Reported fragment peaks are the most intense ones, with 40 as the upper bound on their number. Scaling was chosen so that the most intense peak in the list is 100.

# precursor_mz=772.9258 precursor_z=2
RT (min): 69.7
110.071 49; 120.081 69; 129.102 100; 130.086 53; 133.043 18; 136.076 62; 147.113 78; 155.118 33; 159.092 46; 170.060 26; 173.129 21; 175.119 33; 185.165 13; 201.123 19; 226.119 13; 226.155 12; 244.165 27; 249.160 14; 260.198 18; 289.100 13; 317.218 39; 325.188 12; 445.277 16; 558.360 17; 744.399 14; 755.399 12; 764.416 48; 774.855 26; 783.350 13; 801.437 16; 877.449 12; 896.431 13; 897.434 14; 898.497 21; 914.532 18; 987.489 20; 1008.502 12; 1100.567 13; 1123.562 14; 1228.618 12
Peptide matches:
  (+26.02)-KGGSFQLNELQGLK 0.25
  something else 0.75
Measured neutral mass: 1543.837 Da
Fragment assignments: 129.102: y1-H2O; 147.113: y1; 120.081: immonium F; 130.086: y1-NH3; 764.416: precursor-NH3++; 317.218: y3; 155.118: b1; 987.489: b9; 260.198: y2; 914.532: y8; 558.360: y5; 801.437: y7; 445.277: y4; 744.399: b7; 1100.567: b10; 1228.618: b11

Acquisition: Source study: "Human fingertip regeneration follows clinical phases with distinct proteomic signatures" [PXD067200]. The specimen is from Homo sapiens. Sample conditions: material: wound fluid; clinical group: fingertip amputation wound; treatment: silicone finger cap. The peptides result from digestion with trypsin. The spectra were recorded on Q Exactive HF.